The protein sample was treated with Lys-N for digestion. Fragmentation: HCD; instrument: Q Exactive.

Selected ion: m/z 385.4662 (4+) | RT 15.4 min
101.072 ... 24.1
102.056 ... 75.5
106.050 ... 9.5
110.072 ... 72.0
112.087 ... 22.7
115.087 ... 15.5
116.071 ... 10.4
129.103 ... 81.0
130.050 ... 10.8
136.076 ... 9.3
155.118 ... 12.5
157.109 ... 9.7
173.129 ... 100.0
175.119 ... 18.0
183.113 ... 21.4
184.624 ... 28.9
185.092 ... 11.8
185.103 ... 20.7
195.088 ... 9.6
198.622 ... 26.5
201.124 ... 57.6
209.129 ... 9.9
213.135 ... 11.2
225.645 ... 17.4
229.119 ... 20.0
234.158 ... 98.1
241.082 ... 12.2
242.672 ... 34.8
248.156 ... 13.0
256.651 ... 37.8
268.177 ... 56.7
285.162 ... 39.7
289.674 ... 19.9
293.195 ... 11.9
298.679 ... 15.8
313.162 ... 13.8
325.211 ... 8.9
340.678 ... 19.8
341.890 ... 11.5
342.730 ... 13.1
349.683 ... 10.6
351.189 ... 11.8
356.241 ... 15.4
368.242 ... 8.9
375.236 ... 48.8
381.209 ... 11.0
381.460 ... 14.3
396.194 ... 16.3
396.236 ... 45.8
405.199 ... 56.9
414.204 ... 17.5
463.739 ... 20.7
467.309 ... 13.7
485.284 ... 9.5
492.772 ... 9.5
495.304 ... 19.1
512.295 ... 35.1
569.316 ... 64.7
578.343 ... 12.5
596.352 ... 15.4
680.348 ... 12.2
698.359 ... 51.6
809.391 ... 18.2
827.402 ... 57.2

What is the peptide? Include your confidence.
KRQVTVEEGHRLS [very strong]

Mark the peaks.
[(102.056, "E immonium"), (110.072, "H immonium"), (569.316, "y(5)"), (201.124, "y(2)-H2O"), (827.402, "y(7)"), (405.199, "y(7)-H2O++"), (268.177, "b(2)-NH3"), (698.359, "y(6)"), (375.236, "y(3)"), (396.236, "b(3)-NH3"), (285.162, "y(5)++"), (256.651, "y(4)++"), (512.295, "y(4)"), (198.622, "b(3)-NH3++"), (101.072, "Q immonium"), (112.087, "R-NH3 immonium"), (463.739, "y(8)++"), (229.119, "internal VE"), (340.678, "y(6)-H2O++"), (495.304, "b(4)-NH3"), (809.391, "y(7)-H2O"), (414.204, "y(7)++"), (298.679, "b(5)-NH3++"), (596.352, "b(5)-NH3"), (381.460, "parent-NH3++++ iso1"), (248.156, "b(4)-NH3++"), (680.348, "y(6)-H2O"), (351.189, "internal GHR"), (381.209, "parent-NH3++++"), (349.683, "y(6)++"), (195.088, "internal GH"), (106.050, "y(1)"), (485.284, "internal RQVT")]

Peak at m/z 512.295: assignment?
What appears at m/z 512.295 is y(4), namely the last 4 residues (HRLS), charge 1+.

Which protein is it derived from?
Ras-related protein Rab-13 (BOX15_Mlig020763g1, A0A267GBT0), residues 132 to 144; number of other genes with the same peptide: 1.

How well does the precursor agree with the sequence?
Expected m/z 385.4654; deviation +2.1 ppm.

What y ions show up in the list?
y1, y3, y4, y5, y6, y7 and y8.